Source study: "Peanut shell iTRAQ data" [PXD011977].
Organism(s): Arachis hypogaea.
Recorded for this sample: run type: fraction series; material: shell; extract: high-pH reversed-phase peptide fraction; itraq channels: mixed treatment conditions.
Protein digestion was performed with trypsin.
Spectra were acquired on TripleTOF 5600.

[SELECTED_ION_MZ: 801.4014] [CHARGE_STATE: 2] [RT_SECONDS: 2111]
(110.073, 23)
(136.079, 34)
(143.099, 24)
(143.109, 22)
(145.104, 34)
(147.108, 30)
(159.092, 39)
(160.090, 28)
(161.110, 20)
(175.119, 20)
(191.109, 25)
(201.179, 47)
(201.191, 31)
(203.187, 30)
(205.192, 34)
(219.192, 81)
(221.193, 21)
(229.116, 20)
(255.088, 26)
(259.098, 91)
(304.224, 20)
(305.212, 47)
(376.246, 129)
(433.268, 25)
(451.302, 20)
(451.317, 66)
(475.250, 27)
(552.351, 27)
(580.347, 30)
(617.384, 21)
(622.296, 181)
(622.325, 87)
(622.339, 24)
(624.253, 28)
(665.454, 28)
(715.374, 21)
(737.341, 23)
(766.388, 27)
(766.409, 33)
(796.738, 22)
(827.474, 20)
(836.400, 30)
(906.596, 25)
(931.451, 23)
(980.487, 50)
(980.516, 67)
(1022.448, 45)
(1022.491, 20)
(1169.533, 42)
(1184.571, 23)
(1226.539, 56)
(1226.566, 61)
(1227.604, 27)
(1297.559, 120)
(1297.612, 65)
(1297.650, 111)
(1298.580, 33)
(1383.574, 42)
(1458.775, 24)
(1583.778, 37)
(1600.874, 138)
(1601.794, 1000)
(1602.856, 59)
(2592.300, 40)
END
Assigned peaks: imm(W) (159.092), y1 (175.119), tag ion (305.212), b1 (376.246), b2 (433.268), y4 (475.250), a3 (552.351), b3 (580.347), y6 (737.341), b5 (766.409), y7 (836.400), b7 (980.487), y10 (1169.533), b9 (1184.571), y11 (1226.566), precursor (1601.794)
Suggested sequence: (+304.21)-AGFGEVDFGWGR
Conf.: near certain
PTMs: an iTRAQ 8-plex tag on the N-terminus; Elemental formula: C67[13C]7H104N19[15N]O20; Calculated monoisotopic mass: 1600.7941 Da; Precursor error: -3.6 ppm; Share of listed intensity explained: 43%; Cleavages seen: 9 of 11; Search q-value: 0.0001; Source protein: Benzyl alcohol O-benzoyltransferase (Ahy_B08g089998, A0A444XZD6); Observed mass: 1600.788 Da